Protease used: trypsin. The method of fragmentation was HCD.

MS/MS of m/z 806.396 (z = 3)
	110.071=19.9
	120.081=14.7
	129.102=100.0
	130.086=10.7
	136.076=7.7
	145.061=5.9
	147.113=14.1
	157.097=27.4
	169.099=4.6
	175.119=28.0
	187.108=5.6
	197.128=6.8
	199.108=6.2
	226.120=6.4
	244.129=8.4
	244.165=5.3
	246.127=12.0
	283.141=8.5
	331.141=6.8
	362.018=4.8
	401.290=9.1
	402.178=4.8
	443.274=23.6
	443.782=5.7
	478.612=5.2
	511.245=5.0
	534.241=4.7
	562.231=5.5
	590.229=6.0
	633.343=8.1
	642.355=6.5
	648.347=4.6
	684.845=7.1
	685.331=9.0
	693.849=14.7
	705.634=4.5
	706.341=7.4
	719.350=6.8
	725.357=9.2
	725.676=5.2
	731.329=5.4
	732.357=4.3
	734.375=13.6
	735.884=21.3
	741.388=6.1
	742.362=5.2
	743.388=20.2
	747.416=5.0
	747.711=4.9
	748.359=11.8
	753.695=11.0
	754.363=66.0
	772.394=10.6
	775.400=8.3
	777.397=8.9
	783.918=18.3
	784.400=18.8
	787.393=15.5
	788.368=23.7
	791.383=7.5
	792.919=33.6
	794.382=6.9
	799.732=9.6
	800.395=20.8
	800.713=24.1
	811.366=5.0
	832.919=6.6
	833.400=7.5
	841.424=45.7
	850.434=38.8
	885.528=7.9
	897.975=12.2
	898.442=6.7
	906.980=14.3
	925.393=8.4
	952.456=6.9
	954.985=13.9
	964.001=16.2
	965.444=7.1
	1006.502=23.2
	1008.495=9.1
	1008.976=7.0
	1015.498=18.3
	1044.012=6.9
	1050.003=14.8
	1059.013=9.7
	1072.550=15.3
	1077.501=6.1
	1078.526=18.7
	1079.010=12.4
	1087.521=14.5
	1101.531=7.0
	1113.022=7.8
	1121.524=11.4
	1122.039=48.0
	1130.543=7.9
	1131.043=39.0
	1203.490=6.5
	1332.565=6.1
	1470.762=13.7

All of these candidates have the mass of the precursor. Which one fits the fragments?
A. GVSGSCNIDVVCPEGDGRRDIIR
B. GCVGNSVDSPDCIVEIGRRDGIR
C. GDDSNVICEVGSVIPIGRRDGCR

Candidate A. The b and y ions that match come to 18 for A, 2 for B and 2 for C.

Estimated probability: 99%
Marked peaks: 129.102 [a2], 754.363 [y21^3], 1122.039 [b22^2], 841.424 [y15-H2O^2], 1131.043 [y21^2], 850.434 [y15^2], 792.919 [y14^2], 175.119 [y1], 157.097 [b2], 800.713 [precursor-NH3^3], 443.274 [y7^2], 1006.502 [y18-H2O^2], 800.395 [precursor-H2O^3], 743.388 [y13^2], 784.400 [y14-NH3^2], 1078.526 [y20-H2O^2], 783.918 [y14-H2O^2], 1015.498 [y18^2], 964.001 [y17^2], 787.393 [y22^3], 1050.003 [y19-H2O^2], 693.849 [y12^2], 1087.521 [y20^2], 906.980 [y16^2], 954.985 [y17-H2O^2], 734.375 [y13-H2O^2], 1079.010 [y20-NH3^2], 897.975 [y16-H2O^2], 1059.013 [y19^2], 725.357 [y20^3], 401.290 [y3], 685.331 [y12-NH3^2], 283.141 [b4-H2O], 244.129 [b3], 633.343 [y11-H2O^2], 885.528 [y7], 1113.022 [b22-H2O^2], 684.845 [y12-H2O^2], 331.141 [internal CNI], 898.442 [y16-NH3^2], 642.355 [y11^2], 226.120 [b3-H2O], 145.061 [internal SG], 187.108 [internal VS], 169.099 [internal VS-H2O]